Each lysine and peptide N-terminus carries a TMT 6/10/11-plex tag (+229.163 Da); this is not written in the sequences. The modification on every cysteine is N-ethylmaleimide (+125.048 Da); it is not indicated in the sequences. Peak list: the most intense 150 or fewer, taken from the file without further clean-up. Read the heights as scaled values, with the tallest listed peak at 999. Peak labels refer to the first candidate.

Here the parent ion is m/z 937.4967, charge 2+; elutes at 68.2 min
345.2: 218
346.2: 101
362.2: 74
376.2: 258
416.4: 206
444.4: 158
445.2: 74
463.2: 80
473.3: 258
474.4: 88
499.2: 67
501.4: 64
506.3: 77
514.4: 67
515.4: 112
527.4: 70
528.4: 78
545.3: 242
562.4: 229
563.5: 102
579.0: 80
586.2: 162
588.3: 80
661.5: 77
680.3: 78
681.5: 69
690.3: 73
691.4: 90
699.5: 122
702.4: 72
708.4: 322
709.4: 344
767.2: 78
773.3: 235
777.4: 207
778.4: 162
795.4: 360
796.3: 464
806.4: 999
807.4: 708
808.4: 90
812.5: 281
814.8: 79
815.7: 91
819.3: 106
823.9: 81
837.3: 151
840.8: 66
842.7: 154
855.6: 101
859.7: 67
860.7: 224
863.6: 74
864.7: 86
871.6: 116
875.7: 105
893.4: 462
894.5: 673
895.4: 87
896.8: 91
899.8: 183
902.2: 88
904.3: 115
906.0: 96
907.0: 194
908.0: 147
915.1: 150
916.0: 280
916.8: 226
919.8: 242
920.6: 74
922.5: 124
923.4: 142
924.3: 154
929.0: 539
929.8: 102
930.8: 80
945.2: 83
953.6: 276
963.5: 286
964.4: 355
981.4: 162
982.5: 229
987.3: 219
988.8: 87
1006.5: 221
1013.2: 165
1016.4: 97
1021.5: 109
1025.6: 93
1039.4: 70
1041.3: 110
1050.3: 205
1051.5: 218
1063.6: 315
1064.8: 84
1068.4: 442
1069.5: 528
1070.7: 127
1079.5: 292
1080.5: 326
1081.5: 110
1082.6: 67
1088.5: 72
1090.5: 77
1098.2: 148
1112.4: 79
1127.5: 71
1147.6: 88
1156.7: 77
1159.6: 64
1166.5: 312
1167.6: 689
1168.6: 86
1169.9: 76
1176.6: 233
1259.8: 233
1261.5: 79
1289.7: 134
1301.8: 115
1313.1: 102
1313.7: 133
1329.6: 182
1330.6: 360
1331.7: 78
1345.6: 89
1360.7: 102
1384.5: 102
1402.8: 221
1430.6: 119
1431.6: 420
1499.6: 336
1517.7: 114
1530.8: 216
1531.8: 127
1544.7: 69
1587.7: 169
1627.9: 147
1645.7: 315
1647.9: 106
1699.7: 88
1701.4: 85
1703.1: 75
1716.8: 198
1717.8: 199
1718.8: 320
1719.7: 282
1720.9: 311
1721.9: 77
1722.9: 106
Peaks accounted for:
376.2 y_1
562.4 y_3
709.4 y_4
806.4 y_5
893.4 y_6
1079.5 y_7
1166.5 y_8
1329.6 y_9
1430.6 y_10
345.2 b_1
545.3 b_3
708.4 b_4
795.4 b_5
981.4 b_6
1068.4 b_7
691.4 y_4-18
690.3 b_4-18
777.4 b_5-18
963.5 b_6-18
1147.6 b_8-18
680.3 a_4
563.5 y_3 13C
Sequence: DVTYSWSPFGEK
Confidence: very strong
Other possibilities: -
Modified residues: only the fixed ones
Theoretical neutral mass: 1872.9664 Da
Error: +6.7 ppm
Explained intensity: 22%
Bonds covered: 10 of 11
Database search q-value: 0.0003
Source protein: SLAM family member 5 (Cd84, Q18PI6)
Protein's organism: Mus musculus
Neutral mass: 1872.979 Da
Residues whose order the peaks leave open: G10-E11

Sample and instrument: The origin of the sample is Mus musculus. Enzymatic digestion was performed using trypsin. Recorded with CID fragmentation (instrument: LTQ Orbitrap Velos). MS2 resolution: low (0.5 m/z tolerance).